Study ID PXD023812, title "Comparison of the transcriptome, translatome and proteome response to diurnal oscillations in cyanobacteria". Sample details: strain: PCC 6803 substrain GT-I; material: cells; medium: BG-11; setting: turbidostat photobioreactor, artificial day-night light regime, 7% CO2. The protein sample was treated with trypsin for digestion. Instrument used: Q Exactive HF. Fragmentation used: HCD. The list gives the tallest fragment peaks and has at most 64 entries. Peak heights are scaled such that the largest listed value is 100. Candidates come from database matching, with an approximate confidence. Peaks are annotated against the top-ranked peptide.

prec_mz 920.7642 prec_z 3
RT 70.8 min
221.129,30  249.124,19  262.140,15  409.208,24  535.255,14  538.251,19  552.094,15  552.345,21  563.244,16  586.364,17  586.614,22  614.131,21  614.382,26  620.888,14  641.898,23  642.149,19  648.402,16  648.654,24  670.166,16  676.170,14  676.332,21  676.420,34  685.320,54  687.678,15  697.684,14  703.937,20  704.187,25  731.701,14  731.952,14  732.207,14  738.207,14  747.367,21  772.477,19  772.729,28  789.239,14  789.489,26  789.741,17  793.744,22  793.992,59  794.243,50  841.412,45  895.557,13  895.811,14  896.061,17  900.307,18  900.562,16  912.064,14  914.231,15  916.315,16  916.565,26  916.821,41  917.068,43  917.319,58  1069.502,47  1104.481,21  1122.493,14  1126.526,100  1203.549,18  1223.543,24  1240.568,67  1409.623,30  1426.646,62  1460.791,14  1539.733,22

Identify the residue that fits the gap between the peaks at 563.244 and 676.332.
The gap is 113.088, which matches leucine or isoleucine (L/I), residue mass 113.084.

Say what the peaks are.
mz,ion
221.129,a2
249.124,b2
262.140,y2
409.208,y3
535.255,y9 2+
538.251,y4
563.244,b5
676.332,b6
685.320,y5
747.367,b7
841.412,y7
1069.502,y9
1104.481,b11-H2O
1122.493,b11
1126.526,y10
1203.549,b12-H2O
1223.543,y11-NH3
1240.568,y11
1409.623,y12-NH3
1426.646,y12
1539.733,y13

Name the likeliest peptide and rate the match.
TFQDALAGC(cam)GTVIWNGPMGVFEFDK
Estimated confidence: confident

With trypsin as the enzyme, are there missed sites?
No site was missed.